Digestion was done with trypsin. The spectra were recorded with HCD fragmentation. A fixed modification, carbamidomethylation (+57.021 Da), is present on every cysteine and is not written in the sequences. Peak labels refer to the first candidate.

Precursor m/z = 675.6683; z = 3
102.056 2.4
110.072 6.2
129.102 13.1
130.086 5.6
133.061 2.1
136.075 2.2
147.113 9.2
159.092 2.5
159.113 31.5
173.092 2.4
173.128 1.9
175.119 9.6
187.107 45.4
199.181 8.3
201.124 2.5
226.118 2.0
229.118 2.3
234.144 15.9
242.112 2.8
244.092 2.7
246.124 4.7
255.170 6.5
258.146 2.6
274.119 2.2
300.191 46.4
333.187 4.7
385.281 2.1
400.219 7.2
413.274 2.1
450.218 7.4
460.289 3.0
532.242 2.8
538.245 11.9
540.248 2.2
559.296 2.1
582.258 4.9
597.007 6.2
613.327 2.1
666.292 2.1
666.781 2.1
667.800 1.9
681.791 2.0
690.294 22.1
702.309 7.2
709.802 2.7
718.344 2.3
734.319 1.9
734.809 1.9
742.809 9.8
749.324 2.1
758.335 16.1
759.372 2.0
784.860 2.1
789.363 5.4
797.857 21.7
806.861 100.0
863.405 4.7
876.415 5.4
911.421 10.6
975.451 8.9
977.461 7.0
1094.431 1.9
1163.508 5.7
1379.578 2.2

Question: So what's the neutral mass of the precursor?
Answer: 2023.983 Da, obtained as 3 × (m/z − 1.00728).

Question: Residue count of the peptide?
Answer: Length: 18 residues.

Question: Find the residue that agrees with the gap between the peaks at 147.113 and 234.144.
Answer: The distance between the peaks is 87.031, which fits the residue mass of serine (S), 87.032.

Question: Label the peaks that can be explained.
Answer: imm(E) (102.056); imm(H) (110.072); y1-H2O (129.102); y1-NH3 (130.086); y1 (147.113); a2 (159.113); b2 (187.107); y2 (234.144); y5-H2O++ (274.119); b3 (300.191); a4 (385.281); b4 (413.274); y4 (450.218); y6 (702.309); y12++ (709.802); y13-H2O++ (749.324); y13++ (758.335); y14-H2O++ (797.857); y14++ (806.861); y15++ (863.405)

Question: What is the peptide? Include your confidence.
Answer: SVLIPPTETNRDHDTDSK
Reliability: near certain, 99%

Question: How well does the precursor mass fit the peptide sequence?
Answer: Theoretical m/z 675.6676; mass error +1.0 ppm.